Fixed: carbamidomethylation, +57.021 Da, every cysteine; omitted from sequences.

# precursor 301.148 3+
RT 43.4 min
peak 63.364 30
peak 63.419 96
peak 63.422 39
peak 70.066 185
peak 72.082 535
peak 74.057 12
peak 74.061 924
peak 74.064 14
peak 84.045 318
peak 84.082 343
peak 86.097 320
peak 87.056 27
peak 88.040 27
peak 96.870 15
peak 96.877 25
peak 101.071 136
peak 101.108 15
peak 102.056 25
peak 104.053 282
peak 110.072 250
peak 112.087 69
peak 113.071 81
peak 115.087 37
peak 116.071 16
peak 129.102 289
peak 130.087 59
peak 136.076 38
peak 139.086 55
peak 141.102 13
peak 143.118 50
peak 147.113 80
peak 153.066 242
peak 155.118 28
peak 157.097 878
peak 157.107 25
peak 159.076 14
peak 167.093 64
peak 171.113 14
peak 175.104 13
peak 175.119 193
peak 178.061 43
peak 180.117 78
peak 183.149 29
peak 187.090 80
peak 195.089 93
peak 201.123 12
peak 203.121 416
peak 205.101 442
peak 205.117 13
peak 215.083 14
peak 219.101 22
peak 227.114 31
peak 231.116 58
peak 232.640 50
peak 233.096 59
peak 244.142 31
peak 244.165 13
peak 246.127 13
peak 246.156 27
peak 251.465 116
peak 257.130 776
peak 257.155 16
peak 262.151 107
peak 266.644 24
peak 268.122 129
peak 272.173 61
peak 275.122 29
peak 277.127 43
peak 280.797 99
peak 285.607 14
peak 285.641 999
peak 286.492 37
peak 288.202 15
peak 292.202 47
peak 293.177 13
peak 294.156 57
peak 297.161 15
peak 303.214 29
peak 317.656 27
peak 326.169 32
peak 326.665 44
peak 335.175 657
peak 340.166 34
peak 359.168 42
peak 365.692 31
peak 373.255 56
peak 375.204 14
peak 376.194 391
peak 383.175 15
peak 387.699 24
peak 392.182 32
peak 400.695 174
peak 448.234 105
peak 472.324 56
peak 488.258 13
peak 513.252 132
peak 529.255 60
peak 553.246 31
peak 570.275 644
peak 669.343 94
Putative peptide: TMVGHNSR [0.99]
Mods: none; Molecular formula: C35H60N14O12S; Calculated monoisotopic mass: 900.4236 Da; Intensity explained: 70%; Bond coverage: 7 of 7; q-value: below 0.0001
Labelled peaks: 72.082 is imm V, 74.061 is a1, 87.056 is imm N, 104.053 is imm M, 110.072 is imm H, 112.087 is imm R-NH3, 129.102 is internal-VG-CO, 157.097 is internal-VG, 157.107 is y1-H2O, 167.093 is internal-GH-CO, 175.119 is y1, 195.089 is internal-GH, 203.121 is internal-MV-CO, 205.101 is a2, 215.083 is b2-H2O, 231.116 is internal-MV, 233.096 is b2, 244.142 is y2-H2O, 257.130 is y4^2, 262.151 is y2, 277.127 is y5-NH3^2, 285.641 is y5^2, 294.156 is internal-VGH, 326.169 is y6-H2O^2, 326.665 is y6-NH3^2, 335.175 is y6^2, 359.168 is y3-NH3, 376.194 is y3, 392.182 is y7-NH3^2, 400.695 is y7^2, 513.252 is y4, 553.246 is y5-NH3, 570.275 is y5, 669.343 is y6

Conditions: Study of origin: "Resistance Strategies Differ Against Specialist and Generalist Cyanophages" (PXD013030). Experimental condition: organism: Synechococcus; treatment: cyanophage infection. Protein digestion was performed with trypsin. The mass spectrometer used was Q Exactive, with HCD as the fragmentation method.